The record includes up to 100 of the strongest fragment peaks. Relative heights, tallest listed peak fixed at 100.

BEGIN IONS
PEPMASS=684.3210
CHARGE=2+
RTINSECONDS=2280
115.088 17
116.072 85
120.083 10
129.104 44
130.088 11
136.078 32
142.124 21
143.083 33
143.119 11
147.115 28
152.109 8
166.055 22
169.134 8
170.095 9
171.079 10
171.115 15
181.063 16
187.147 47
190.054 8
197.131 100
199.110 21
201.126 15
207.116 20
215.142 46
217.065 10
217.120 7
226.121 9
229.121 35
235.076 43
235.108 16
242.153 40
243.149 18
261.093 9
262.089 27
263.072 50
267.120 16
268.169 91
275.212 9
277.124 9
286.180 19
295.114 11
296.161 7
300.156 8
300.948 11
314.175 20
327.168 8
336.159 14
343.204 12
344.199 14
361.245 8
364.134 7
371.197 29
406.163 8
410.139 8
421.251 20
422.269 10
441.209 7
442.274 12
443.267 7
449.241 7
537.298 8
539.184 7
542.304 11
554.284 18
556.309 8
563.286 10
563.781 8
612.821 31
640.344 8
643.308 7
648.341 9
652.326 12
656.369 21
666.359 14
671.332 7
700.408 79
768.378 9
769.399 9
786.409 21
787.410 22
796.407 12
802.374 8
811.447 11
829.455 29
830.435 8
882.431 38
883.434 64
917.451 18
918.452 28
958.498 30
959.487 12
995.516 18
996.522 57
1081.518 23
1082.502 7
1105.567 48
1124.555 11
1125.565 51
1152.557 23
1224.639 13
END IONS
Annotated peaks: 120.083 is immonium F, 129.104 is y1-H2O, 130.088 is y1-NH3, 147.115 is y1, 235.076 is a2, 263.072 is b2, 361.245 is y3, 410.139 is b3, 539.184 is b4, 700.408 is y6, 811.447 is y7-H2O, 829.455 is y7, 958.498 is y8, 1105.567 is y9
Matches:
- N[+0.9840]M[+15.9949]FEEPNQTIK (tentative, 50%)
- N[+0.9840]M[+15.9949]FEEPNQTLK (tentative, 50%)
These differ only by I and L, which have the same mass.
Measured neutral mass: 1366.627 Da

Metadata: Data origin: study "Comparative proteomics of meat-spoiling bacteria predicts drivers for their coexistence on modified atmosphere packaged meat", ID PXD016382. Sample details: material: bacterial cells; medium: meat simulation medium; time: exponential growth phase. Digestion enzyme: trypsin. Setup: Q Exactive HF-X, HCD.